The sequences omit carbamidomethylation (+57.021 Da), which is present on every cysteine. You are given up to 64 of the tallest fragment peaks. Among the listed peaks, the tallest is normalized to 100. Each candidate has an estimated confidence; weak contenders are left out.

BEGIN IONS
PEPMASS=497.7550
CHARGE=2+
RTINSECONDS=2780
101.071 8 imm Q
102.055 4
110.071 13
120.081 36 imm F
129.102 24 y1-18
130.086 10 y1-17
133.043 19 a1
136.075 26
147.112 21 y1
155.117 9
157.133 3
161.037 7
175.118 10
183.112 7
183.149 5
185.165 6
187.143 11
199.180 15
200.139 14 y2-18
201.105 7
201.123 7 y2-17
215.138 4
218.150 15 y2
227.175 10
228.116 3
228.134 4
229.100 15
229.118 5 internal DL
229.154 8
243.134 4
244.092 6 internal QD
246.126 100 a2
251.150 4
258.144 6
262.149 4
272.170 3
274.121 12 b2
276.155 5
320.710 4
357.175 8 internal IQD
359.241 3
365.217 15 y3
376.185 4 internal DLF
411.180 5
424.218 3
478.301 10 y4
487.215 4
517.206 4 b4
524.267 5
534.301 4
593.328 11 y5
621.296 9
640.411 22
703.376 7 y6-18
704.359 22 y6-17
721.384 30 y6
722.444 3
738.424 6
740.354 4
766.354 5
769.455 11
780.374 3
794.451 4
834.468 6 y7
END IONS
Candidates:
1) CIQDLFAK (confidence 99%)
Chemical formula: C44H71N11O13S | Calculated monoisotopic mass: 993.4954 Da | Precursor error: +0.1 ppm | Share of listed intensity explained: 58% | Cleavages seen: 7 of 7 | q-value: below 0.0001

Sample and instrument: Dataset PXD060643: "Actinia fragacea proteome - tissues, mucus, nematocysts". The sample under study is from Actinia fragacea. Experimental condition: material: nematocysts; extract: SDT buffer protein extract, trypsin digest. Proteolysis: trypsin. These spectra were measured on Q Exactive HF.